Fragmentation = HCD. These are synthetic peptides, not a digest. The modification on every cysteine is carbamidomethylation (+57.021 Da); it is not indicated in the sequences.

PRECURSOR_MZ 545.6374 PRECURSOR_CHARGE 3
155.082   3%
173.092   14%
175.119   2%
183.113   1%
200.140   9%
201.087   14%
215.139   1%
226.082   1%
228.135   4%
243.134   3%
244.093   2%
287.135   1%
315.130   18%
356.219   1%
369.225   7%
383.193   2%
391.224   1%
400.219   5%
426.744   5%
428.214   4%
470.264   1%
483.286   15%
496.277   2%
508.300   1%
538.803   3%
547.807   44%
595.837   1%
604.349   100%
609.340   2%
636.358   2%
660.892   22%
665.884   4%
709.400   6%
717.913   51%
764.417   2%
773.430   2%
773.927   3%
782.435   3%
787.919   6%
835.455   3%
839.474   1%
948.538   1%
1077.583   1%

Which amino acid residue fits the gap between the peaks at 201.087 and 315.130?
Gap of 114.043 observed, consistent with residue mass 114.043 for asparagine (N).

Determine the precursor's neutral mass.
With 1.00728 as the proton mass, (m/z − 1.00728) × 3 = 1633.890 Da.

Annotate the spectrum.
175.119 = y1, 369.225 = y3, 391.224 = y6^2, 426.744 = y7^2, 483.286 = y8^2, 547.807 = y9^2, 604.349 = y10^2, 660.892 = y11^2, 717.913 = y12^2, 782.435 = y13^2, 201.087 = b2, 315.130 = b3, 428.214 = b4, 508.300 = y4-NH3, 636.358 = y5-NH3, 764.417 = y6-NH3, 835.455 = y7-NH3, 948.538 = y8-NH3, 1077.583 = y9-NH3, 538.803 = y9-H2O^2, 595.837 = y10-NH3^2, 709.400 = y12-NH3^2, 773.430 = y13-H2O^2, 773.927 = y13-NH3^2, 173.092 = a2, 287.135 = a3, 400.219 = a4, 200.140 = int NI-CO, 215.139 = int IE-CO, 226.082 = int EN-H2O, 228.135 = int NI, 243.134 = int IE, 244.093 = int EN, 356.219 = int IIE, 470.264 = int ENII

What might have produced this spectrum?
1) AENIIEIAQQRPPR (prob. 99%)

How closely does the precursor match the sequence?
Theoretical m/z = 545.6373, thus error = +0.2 ppm.

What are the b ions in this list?
b2, b3 and b4.

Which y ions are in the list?
y1, y3, y6, y7, y8, y9, y10, y11, y12 and y13.

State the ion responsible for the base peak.
m/z 604.349 is y10^2: the last 10 residues (IEIAQQRPPR), charge 2+.